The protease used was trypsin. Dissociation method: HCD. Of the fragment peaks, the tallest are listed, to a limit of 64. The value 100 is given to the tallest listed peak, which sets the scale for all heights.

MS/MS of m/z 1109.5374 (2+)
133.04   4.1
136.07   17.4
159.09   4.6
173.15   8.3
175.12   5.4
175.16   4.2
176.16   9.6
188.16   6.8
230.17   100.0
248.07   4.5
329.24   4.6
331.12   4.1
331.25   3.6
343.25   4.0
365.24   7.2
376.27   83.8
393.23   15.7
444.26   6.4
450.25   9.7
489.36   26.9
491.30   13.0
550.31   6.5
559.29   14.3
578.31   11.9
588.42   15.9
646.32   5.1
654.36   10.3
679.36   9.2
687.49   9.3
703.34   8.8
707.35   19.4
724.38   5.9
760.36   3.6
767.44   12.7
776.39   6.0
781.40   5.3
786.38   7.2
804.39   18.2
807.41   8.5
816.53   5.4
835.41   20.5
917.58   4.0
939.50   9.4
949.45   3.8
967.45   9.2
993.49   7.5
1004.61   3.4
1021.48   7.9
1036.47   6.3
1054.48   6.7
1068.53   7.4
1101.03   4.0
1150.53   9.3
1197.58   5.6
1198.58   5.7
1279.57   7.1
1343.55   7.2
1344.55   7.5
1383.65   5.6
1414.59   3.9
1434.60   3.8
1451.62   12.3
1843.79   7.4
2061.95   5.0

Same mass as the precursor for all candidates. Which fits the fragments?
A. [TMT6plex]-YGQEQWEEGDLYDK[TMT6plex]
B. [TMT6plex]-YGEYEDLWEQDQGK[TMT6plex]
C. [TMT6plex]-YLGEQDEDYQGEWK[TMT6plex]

A fits best. b and y ions that find a matching peak: 17 for A, 3 for B and 2 for C.

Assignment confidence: highly likely
Peak assignments:
136.07	immonium Y
159.09	immonium W
230.17	tag ion
365.24	a(1)
376.27	y(1)
393.23	b(1)
450.25	b(2)
491.30	y(2)
550.31	a(3)
578.31	b(3)
654.36	y(3)
679.36	a(4)
707.35	b(4)
767.44	y(4)
807.41	a(5)
835.41	b(5)
939.50	y(6)
993.49	a(6)
1021.48	b(6)
1068.53	y(7)
1150.53	b(7)
1197.58	y(8)
1198.58	y(8) isotope
1279.57	b(8)
1383.65	y(9)
1434.60	b(10)-NH3
1451.62	b(10)